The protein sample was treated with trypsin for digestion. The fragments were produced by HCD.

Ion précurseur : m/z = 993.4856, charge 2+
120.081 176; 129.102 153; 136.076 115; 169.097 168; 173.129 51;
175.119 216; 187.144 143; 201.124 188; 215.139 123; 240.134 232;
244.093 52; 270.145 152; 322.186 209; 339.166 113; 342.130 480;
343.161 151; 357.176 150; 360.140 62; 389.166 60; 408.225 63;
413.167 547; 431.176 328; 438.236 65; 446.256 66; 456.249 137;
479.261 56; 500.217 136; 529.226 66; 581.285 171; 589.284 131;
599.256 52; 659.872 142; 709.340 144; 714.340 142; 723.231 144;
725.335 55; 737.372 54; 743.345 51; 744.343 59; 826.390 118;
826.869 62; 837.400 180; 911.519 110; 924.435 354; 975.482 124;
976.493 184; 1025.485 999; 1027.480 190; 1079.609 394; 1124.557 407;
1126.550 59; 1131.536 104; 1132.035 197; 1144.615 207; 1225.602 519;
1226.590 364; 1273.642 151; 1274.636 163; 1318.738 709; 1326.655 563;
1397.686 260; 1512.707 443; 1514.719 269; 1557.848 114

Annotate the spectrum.
y(1)+: 175.119
y(2)+: 322.186
y(4)+: 581.285
y(5)+: 709.340
y(6)+: 837.400
y(7)+: 924.435
y(8)+: 1025.485
y(9)+: 1124.557
y(10)+: 1225.602
y(11)+: 1326.655
y(12)+: 1397.686
y(13)+: 1512.707
b(2)+: 201.124
b(6)+: 589.284
b(3)-H2O+: 270.145
b(4)-H2O+: 357.176
b(5)-H2O+: 456.249
b(8)-H2O+: 743.345
b(12)-H2O+: 1131.536
a(2)+: 173.129
int(SSVD): 389.166
imm. F: 120.081

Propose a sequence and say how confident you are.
{"ISSSVDATTVTSQQC(+57.02)VFR": "99%"}

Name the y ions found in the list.
y1, y2, y4, y5, y6, y7, y8, y9, y10, y11, y12 and y13.

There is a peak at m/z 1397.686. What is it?
m/z 1397.686 = y(12)+; the last 12 residues (ATTVTSQQCVFR), charge 1+.